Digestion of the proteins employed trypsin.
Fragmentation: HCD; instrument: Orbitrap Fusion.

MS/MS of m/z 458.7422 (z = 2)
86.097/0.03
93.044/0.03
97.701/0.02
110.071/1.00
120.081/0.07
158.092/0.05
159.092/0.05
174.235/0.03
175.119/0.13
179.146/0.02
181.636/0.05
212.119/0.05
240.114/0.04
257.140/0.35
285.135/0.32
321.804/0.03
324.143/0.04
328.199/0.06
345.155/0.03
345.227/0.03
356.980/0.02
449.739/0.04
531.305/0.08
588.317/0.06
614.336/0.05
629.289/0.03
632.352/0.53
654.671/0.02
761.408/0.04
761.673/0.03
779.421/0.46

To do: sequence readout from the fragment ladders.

The precursor is at m/z 458.7422, its charge is 2+, and its neutral mass is 915.470 Da.

The y ladder begins at 19.018 (water plus a proton) and is read from the C-terminus:
y1 175.119: +156.101 = R
y3 345.227: +170.108 = a gap (could be A + V, or G + L/I, in either order)
y4 531.305: +186.078 = W
y5 632.352: +101.047 = T
y6 779.421: +147.069 = F
Between the last y ion and the whole peptide (MH+): 137.06 = H

b series, reading in from the N-terminus, initial value a proton (1.007):
b2 285.135: +284.128 = a gap (could be F + H, in either order)
b ion 629.289: +344.154 = a gap, not read here
MH+ minus water minus the last b ion: 269.18 = a gap (could be L/I + R, in either order)

Given the precursor mass, the b ion at 629.289 and the y ion at 345.227 break bonds that are 57.03 apart: G
Given the precursor mass, the b ion at 629.289 and the y ion at 175.119 break bonds that are 113.08 apart: L/I

Matched to HFTWGLR, 915.472 Da calc. Caveat: nothing in these steps tells L from I.

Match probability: 0.99
Peak labels: 110.071 imm H, 632.352 y5, 779.421 y6, 257.140 a2, 285.135 b2, 175.119 y1, 531.305 y4, 120.081 imm F, 328.199 y3-NH3, 614.336 y5-H2O, 159.092 imm W, 158.092 y1-NH3, 761.408 y6-H2O, 449.739 precursor-H2O^2+, 345.227 y3, 629.289 b5, 345.155 int(TWG), 86.097 imm L/I